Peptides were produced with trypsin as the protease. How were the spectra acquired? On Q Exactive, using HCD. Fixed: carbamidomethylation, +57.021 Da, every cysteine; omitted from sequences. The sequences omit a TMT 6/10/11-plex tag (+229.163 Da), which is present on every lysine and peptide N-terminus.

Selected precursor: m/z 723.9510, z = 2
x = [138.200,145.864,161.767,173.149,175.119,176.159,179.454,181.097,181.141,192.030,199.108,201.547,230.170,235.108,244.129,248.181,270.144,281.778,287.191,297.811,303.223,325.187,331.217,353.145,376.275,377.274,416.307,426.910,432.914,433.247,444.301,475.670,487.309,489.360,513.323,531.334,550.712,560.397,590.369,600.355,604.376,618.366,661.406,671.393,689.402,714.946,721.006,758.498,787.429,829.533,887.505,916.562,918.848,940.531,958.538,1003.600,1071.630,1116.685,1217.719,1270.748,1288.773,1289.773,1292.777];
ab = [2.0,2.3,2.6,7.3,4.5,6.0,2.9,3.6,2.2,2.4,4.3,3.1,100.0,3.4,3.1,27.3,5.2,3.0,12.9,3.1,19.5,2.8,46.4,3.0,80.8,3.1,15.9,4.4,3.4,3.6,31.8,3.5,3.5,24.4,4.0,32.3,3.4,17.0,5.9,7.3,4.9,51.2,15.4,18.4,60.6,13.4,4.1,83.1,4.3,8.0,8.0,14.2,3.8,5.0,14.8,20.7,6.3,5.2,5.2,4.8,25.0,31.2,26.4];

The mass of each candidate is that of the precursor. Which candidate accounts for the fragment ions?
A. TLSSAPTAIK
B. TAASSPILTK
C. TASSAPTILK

A, i.e. TLSSAPTAIK. Totals of matched b and y ions: 16 for A, 5 for B and 6 for C.

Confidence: 99%
Fragment matches: 230.170 is whole tag | 758.498 is y5 | 376.275 is y1 | 689.402 is b5 | 618.366 is b4 | 331.217 is b1 | 531.334 is b3 | 444.301 is b2 | 489.360 is y2 | 1003.600 is y8 | 303.223 is a1 | 671.393 is b5-H2O | 560.397 is y3 | 416.307 is a2 | 661.406 is a5 | 958.538 is b8 | 916.562 is y7 | 714.946 is precursor-H2O(2+) | 887.505 is b7 | 829.533 is y6 | 600.355 is b4-H2O | 1071.630 is b9 | 590.369 is a4 | 270.144 is int(APT) | 1116.685 is y9 | 940.531 is b8-H2O | 199.108 is int(PT) | 513.323 is b3-H2O | 181.097 is int(PT-H2O)